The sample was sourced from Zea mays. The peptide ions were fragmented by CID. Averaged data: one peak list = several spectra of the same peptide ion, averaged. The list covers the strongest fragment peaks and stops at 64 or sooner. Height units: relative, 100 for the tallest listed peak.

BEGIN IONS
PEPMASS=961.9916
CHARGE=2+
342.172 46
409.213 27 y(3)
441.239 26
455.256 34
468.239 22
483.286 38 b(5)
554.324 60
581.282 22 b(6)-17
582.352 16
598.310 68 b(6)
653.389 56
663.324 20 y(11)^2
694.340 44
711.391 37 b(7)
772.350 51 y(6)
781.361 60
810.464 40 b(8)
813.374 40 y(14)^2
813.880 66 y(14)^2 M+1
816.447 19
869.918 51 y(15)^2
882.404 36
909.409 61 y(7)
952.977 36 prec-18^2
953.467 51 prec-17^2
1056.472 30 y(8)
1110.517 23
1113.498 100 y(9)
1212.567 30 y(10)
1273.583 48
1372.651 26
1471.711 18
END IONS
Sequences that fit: {"ALLNADLVGFHTFDYAR": "near certain"}
Molecular formula: C89H131N23O25
Monoisotopic mass: 1921.9686 Da
Matched intensity: 59%
Cleavages seen: 10 of 16
Order not fixed by the main ion series: A1-L2, N4-A5, T12-D14, Y15-R17